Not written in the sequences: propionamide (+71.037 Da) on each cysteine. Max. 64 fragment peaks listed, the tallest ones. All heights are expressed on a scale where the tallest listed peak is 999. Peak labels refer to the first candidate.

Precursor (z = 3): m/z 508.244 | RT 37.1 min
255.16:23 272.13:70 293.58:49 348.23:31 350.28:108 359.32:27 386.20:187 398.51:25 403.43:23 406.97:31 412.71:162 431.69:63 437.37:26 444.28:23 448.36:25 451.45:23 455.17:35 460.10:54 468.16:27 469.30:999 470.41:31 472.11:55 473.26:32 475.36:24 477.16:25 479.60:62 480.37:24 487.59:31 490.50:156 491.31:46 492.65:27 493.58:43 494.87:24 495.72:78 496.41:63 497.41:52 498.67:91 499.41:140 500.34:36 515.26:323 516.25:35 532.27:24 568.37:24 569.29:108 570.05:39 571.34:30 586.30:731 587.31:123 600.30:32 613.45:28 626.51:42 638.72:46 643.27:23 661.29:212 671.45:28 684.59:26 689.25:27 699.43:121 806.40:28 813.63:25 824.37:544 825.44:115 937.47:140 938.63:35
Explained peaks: b8^2 469.30 | y5 586.30 | b7 824.37 | y4 515.26 | b6 661.29 | y3 386.20 | b7^2 412.71 | b8 937.47 | y5 iso1 587.31 | y6 699.43 | b7 iso1 825.44 | b10^2 or y5-NH3 569.29 | y6^2 350.28 | y2 272.13 | y7^2 431.69 | b8 iso1 938.63 | y4 iso1 516.25 | b3 348.23 | b5 532.27 | b6-H2O 643.27 | y2-NH3 255.16
Call: M(ox)VTPSEYLAENPR, probability 0.99
Mods: oxidation on M1; Calculated mass: 1521.7133 Da; Share of listed intensity explained: 70%; Measured neutral mass: 1521.710 Da; Order taken from the database: M1-T3, P4-S5, P12-R13

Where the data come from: Conditions of this sample: run type: fraction series; organism: Methanosaeta and Candidatus Velamenicoccus archaeovorus (enrichment culture); material: cells; medium: methanogenic medium with limonene as carbon source; extract: 10 000 S pellet (10kS cells); fraction: gel slice 02. Digestion enzyme: trypsin. Fragmentation was carried out by CID, with LTQ Orbitrap Velos as the instrument. The fragment scans are low resolution (about ±0.5 m/z).